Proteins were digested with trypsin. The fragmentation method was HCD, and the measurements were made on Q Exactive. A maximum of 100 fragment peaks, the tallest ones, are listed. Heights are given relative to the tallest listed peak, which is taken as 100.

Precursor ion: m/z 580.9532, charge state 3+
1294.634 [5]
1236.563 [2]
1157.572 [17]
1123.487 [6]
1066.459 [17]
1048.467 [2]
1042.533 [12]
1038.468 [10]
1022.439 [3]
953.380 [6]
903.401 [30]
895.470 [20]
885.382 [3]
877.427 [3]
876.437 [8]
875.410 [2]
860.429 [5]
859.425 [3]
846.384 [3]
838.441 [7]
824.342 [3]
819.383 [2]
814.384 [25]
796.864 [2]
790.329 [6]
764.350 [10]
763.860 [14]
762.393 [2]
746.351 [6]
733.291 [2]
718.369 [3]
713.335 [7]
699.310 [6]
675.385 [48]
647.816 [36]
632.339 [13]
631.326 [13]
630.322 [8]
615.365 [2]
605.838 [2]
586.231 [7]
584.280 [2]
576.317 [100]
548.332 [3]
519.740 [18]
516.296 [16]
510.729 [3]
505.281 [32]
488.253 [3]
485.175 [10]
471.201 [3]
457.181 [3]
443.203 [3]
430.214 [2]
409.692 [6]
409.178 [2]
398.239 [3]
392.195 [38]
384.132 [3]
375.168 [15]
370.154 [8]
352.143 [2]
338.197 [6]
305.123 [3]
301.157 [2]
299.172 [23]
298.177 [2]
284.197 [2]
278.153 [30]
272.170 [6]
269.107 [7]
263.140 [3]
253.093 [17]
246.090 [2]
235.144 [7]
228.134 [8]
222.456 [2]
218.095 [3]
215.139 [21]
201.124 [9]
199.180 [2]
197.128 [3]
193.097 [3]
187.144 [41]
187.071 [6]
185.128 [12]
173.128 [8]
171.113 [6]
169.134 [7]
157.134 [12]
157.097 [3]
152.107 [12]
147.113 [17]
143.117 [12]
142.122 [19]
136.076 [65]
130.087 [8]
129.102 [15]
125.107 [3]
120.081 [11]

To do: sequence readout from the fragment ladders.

For precursor m/z 580.9532 and charge 3+: neutral mass 1739.838 Da.

We read the y series from the C-terminus, starting from water plus a proton (19.018):
y1 147.113: +128.095 = K
y2 278.153: +131.040 = M
y3 392.195: +114.042 = N
y4 505.281: +113.086 = L/I
y5 576.317: +71.036 = A
y6 675.385: +99.068 = V
y7 838.441: +163.056 = Y
y8 895.470: +57.029 = G
y9 1042.533: +147.063 = F
y10 1157.572: +115.039 = D
y11 1294.634: +137.062 = H
Gap from the last y ion to MH+: 446.21 = a stretch that the mass alone does not identify

b ions in order from the N-terminus, measured from a proton (1.007):
b2 215.139: +214.132 = perhaps L/I + T (order unknown)
b ion 584.280: +369.141 = a stretch that the mass alone does not identify
b ion 699.310: +115.030 = D
b ion 846.384: +147.074 = F
b ion 903.401: +57.017 = G
b ion 1066.459: +163.058 = Y
b ion 1236.563: +170.104 = perhaps A + V, or G + L/I (order unknown)

Between the cleavages of b 215.139 and y 1294.634, by the precursor mass: 232.08 = perhaps M + T (order unknown)

From these steps alone: <214.132><232.08>HDFGYVALNMK. Any L could be I.

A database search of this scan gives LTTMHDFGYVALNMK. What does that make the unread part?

214.132 Da is LT, whose residues add up to 214.132.
232.08 Da is TM, whose residues add up to 232.088.
Total: 1739.837 Da calculated, 1739.838 Da from the precursor.

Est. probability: 99%
Peak annotations:
120.081	imm F
129.102	y1-H2O
130.087	y1-NH3
136.076	imm Y
143.117	internal-VA-CO
147.113	y1
157.134	internal-AL-CO
171.113	internal-VA
185.128	internal-AL
187.144	a2
197.128	b2-H2O
215.139	b2
218.095	internal-NM-CO
228.134	internal-LN
235.144	internal-YV-CO
246.090	internal-NM
253.093	internal-HD
263.140	internal-YV
269.107	internal-MH
278.153	y2
284.197	internal-VAL
298.177	b3-H2O
299.172	internal-ALN
338.197	y6++
352.143	internal-TMH-H2O
370.154	internal-TMH
375.168	y3-NH3
384.132	internal-MHD
392.195	y3
398.239	internal-VALN
430.214	internal-ALNM
443.203	b8-H2O++
457.181	internal-HDFG
471.201	internal-TTMH
488.253	y4-NH3
505.281	y4
576.317	y5
584.280	b5
647.816	y11++
675.385	y6
699.310	b6
713.335	y12++
763.860	y13++
814.384	y14++
838.441	y7
846.384	b7
875.410	a8
895.470	y8
903.401	b8
1038.468	a9
1042.533	y9
1066.459	b9
1157.572	y10
1236.563	b11
1294.634	y11